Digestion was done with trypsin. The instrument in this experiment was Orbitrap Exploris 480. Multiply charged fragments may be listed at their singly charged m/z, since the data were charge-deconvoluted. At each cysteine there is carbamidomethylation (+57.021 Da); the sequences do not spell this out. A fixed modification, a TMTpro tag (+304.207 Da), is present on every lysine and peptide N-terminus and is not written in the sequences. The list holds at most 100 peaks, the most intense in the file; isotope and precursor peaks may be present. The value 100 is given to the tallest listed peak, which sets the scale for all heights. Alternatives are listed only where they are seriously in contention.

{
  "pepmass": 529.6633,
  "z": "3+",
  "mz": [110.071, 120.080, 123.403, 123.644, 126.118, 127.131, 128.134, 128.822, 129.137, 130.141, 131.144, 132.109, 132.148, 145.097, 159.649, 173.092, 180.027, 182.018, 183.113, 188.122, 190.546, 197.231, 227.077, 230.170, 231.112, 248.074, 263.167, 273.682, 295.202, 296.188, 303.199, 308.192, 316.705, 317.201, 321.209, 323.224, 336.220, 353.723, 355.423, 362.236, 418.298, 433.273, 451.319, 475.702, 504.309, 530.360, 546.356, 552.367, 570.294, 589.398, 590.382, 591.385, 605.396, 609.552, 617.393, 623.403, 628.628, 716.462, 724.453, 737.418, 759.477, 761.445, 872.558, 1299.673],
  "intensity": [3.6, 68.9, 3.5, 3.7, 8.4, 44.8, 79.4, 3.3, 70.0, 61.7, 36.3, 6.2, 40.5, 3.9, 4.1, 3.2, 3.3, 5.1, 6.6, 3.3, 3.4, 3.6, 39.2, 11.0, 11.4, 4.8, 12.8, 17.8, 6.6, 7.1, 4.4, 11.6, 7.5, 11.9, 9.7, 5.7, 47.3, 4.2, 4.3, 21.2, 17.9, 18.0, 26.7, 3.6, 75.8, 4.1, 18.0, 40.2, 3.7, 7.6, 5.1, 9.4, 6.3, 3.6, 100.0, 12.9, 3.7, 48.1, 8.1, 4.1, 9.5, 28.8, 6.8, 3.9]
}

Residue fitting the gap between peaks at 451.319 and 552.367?
Peak-to-peak difference 101.048; matches threonine (T), residue mass 101.048.

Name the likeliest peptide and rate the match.
QAIVFTATK
Estimated probability: 99%

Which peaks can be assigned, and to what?
y1: 451.32
y2: 552.37
y3: 623.40
y4: 724.45
b1: 433.27
b2: 504.31
b3: 617.39
b4: 716.46
y3-18: 605.40
y3-18^2: 303.20
y4-18^2: 353.72
a3: 589.40
int(TA-28): 145.10
int(TA): 173.09
imm F: 120.08
tag reporter: 126.12
tag reporter: 127.13
tag reporter: 128.13
tag reporter: 129.14
tag reporter: 130.14
tag reporter: 131.14
tag reporter: 132.15

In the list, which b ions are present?
b1, b2, b3 and b4.